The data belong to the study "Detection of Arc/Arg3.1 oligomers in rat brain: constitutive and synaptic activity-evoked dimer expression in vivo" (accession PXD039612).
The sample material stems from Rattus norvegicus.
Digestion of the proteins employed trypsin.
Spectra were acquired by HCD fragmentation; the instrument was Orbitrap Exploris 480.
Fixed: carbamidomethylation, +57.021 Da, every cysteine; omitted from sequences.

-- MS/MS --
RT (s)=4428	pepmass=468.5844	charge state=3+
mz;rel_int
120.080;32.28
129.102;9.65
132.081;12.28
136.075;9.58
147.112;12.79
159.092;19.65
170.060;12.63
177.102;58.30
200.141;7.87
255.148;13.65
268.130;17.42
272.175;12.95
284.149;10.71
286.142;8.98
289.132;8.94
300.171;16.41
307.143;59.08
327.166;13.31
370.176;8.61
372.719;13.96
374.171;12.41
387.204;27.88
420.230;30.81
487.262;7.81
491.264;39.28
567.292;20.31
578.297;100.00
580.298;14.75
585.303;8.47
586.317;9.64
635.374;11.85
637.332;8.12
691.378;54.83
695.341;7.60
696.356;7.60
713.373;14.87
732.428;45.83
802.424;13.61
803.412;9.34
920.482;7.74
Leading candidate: WLSPTQLSALCK (99%)
PTMs: only the fixed ones
Formula: C63H102N16O18S
Mass error: +2.5 ppm
Matched intensity: 59%
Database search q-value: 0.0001
Protein's organism: Rattus norvegicus
Stretches of unproven order: W1-L2
Peak annotations:
| m/z | ion |
|---|---|
| 129.102 | y(1)-H2O |
| 147.112 | y(1) |
| 159.092 | imm W |
| 272.175 | a(2) |
| 289.132 | y(2)-H2O |
| 300.171 | b(2) |
| 307.143 | y(2) |
| 327.166 | internal-PTQ |
| 387.204 | b(3) |
| 420.230 | y(3) |
| 491.264 | y(4) |
| 567.292 | b(5)-H2O |
| 578.297 | y(5) |
| 585.303 | b(5) |
| 691.378 | y(6) |
| 695.341 | b(6)-H2O |
| 713.373 | b(6) |
| 802.424 | y(7)-NH3 |
| 920.482 | y(8) |